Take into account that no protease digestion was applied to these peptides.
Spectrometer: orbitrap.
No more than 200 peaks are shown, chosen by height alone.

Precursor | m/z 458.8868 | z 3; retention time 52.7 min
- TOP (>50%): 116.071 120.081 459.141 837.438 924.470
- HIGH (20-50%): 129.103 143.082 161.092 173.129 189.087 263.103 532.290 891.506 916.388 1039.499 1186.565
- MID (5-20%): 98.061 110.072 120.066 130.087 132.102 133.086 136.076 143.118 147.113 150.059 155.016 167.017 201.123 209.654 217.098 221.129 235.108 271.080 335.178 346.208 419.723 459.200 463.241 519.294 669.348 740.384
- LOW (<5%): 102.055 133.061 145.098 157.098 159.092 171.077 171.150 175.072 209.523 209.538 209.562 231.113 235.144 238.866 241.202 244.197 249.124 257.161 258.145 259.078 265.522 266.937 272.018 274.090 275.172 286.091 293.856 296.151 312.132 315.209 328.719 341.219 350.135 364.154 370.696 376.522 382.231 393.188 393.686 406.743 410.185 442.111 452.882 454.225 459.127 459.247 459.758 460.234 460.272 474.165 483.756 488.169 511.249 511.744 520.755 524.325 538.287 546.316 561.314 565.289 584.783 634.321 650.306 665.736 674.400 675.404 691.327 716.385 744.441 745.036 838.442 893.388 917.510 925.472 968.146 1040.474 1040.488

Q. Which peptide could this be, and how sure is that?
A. STFDSPAHWAQK
Estimated confidence: almost certain, 99%
Close rivals: n/a

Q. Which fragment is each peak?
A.
110.072 imm. H
120.081 imm. F
129.103 y1-18
130.087 y1-17
147.113 y1
159.092 imm. W
161.092 a2
171.077 b2-18
189.087 b2
221.129 internal TF-28
231.113 internal TF-18
235.108 internal FD-28
249.124 internal TF
257.161 y2-18
258.145 y2-17
263.103 internal FD
275.172 y2
335.178 y5^2
346.208 y3
350.135 internal FDS
364.154 internal TFD
370.696 y6^2
393.188 internal SPAH
452.882 parent-18^3
454.225 y8-17^2
511.249 y9-18^2
511.744 y9-17^2
532.290 y4
584.783 y10-18^2
669.348 y5
740.384 y6
837.438 y7
838.442 y7 isotope
924.470 y8
925.472 y8 isotope
1039.499 y9
1186.565 y10

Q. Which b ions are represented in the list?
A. b2.

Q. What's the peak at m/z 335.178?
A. m/z 335.178 is assigned as y5^2, that is, the last 5 residues (HWAQK), charge 2+.